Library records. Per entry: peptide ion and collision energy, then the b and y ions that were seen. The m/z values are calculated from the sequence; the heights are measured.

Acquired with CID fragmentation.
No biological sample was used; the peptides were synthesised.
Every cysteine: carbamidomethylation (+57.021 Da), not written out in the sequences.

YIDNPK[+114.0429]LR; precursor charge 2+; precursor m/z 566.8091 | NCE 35
175.119 3 <y1>; 277.155 25 <b2>; 288.203 6 <y2>; 314.200 7 <y4++>; 371.222 3 <y5++>; 392.182 16 <b3>; 428.735 9 <y6++>; 479.753 2 <b7++>; 485.277 8 <y7++>; 506.225 20 <b4>;
530.341 8 <y3>; 603.277 2 <b5>; 627.394 58 <y4>; 741.437 25 <y5>; 845.415 4 <b6>; 856.464 100 <y6>; 958.499 7 <b7>; 969.548 2 <y7>

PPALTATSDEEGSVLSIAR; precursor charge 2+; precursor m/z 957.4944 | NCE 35
359.240 4 <y3>; 379.234 36 <b4>; 446.272 27 <y4>; 466.264 4 <y9++>; 480.282 22 <b5>; 551.319 9 <b6>; 559.356 25 <y5>; 588.299 3 <y11++>; 631.815 2 <y12++>; 652.366 15 <b7>;
658.425 12 <y6>; 682.339 8 <y13++>; 739.398 10 <b8>; 745.457 12 <y7>; 768.381 8 <y15++>; 802.478 73 <y8>; 824.923 3 <y16++>; 854.425 65 <b9>; 860.442 2 <y17++>; 908.968 42 <y18++>;
931.521 48 <y9>; 983.468 11 <b10>; 1060.563 100 <y10>; 1112.511 23 <b11>; 1169.532 3 <b12>; 1175.590 43 <y11>; 1256.564 7 <b13>; 1262.622 76 <y12>; 1355.633 6 <b14>; 1363.670 94 <y13>;
1434.707 68 <y14>; 1468.717 8 <b15>; 1535.755 50 <y15>; 1648.839 16 <y16>; 1668.833 3 <b17>; 1719.876 10 <y17>; 1816.929 1 <y18>

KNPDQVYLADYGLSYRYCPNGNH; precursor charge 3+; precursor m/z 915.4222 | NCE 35
292.145 2 <b5++>; 327.141 2 <y3>; 441.184 2 <y4>; 455.225 6 <b4>; 509.220 1 <y8++>; 538.237 10 <y5>; 590.751 2 <y9++>; 634.267 3 <y10++>; 682.352 5 <b6>; 690.809 1 <y11++>;
698.267 3 <y6>; 719.320 4 <y12++>; 739.370 2 <b13++>; 800.852 34 <y13++>; 845.415 3 <b7>; 858.365 7 <y14++>; 861.331 8 <y7>; 893.884 9 <y15++>; 942.468 7 <b16++>; 950.426 10 <y16++>;
958.499 3 <b8>; 1017.432 6 <y8>; 1024.000 11 <b17++>; 1029.536 2 <b9>; 1031.957 34 <y17++>; 1081.492 14 <y18++>; 1104.015 19 <b18++>; 1144.563 14 <b10>; 1145.521 25 <y19++>; 1152.541 1 <b19++>;
1180.495 4 <y9>; 1203.034 7 <y20++>; 1209.563 6 <b20++>; 1238.073 5 <b21++>; 1251.561 100 <y21++>; 1267.527 5 <y10>; 1295.095 31 <b22++>; 1307.627 1 <b11>; 1308.582 24 <y22++>; 1364.648 1 <b12>;
1437.633 2 <y12>; 1600.696 4 <y13>; 1715.723 1 <y14>